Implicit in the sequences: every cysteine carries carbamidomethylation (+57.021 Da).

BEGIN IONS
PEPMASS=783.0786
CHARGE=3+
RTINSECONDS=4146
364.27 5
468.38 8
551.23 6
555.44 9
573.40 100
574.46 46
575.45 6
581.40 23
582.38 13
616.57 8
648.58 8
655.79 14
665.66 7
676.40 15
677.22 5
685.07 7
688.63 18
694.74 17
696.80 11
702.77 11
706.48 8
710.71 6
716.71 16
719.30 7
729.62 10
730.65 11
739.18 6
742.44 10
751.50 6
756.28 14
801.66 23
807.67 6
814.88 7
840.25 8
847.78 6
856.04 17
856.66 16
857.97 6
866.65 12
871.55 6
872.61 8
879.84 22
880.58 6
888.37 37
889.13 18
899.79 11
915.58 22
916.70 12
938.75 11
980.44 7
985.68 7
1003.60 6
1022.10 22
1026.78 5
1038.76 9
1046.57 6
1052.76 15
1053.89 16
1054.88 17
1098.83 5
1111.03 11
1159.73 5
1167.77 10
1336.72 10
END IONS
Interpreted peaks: 573.40 [y(5)], 574.46 [y(5)+i], 888.37 [b(14)(2+)], 801.66 [y(7)], 915.58 [y(8)], 688.63 [y(6)], 1053.89 [y(17)(2+)], 1052.76 [y(9)], 866.65 [y(14)(2+)], 916.70 [y(8)+i], 729.62 [b(6)], 1167.77 [b(9)], 555.44 [y(5)-18], 648.58 [b(10)(2+)], 616.57 [b(5)], 980.44 [y(16)(2+)]
Sequence: KIM[+15.9949]NLLQYFQHNLDPTISR (confidence 0.99)
PTMs: oxidation on M3
Chemical formula: C105H167N29O30S
Calculated mass: 2346.2154 Da
Error: -0.6 ppm
Share of listed intensity explained: 42%
Bond coverage: 10 of 18
Precursor neutral mass: 2346.214 Da
Stretches of unproven order: K1-I2, N4-L5, Q7-F9, P15-R19

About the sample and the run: The sample under study is from Drosophila melanogaster. Digestion: trypsin. Fragmentation was carried out by CID, with LTQ Orbitrap Elite as the instrument. MS2 resolution: low (0.5 m/z tolerance).